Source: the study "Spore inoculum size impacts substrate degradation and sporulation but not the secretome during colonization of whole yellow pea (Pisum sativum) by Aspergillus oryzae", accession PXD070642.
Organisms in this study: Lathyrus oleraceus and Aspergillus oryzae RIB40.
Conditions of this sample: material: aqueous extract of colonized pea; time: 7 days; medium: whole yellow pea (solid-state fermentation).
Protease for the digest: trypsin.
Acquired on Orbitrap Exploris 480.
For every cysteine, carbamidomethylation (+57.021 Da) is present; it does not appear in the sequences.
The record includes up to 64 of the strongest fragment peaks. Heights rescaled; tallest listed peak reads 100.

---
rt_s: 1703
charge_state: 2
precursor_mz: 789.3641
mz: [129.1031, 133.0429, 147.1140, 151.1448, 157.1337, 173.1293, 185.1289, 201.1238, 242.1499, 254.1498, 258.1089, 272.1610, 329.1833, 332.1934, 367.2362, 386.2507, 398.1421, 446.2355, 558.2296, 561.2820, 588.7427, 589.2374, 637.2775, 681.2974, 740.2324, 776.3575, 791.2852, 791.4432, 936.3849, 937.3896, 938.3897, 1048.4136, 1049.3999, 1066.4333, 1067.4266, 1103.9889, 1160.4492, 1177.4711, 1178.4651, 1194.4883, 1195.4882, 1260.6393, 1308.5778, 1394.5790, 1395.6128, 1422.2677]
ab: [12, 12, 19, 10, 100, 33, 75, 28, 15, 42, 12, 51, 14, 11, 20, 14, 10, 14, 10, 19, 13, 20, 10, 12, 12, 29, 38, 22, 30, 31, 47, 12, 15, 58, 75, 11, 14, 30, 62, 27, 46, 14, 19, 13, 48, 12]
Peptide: AISLQECSENNGQK
Est. probability: 99%
Modifications: only the fixed ones | Formula: C62H104N20O26S | Mass error: -0.9 ppm | Backbone bonds with an ion: 7 of 13 | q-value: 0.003 | Source protein: Probable alpha-galactosidase A (aglA, Q2UT06) | Location: 475-488 | Organism: Aspergillus oryzae | Measured neutral mass: 1576.714 Da | Order not fixed by the main ion series: A1-I2, L4-E6, S8-N10, G12-Q13
Fragment ions: 147.1140 -> y(1), 332.1934 -> y(3), 446.2355 -> y(4), 776.3575 -> y(7), 936.3849 -> y(8), 185.1289 -> b(2), 272.1610 -> b(3), 129.1031 -> y(1)-H2O, 254.1498 -> b(3)-H2O, 367.2362 -> b(4)-H2O, 157.1337 -> a(2), 329.1833 -> int(SLQ), 133.0429 -> immonium C(cam), 937.3896 -> y(8) M+1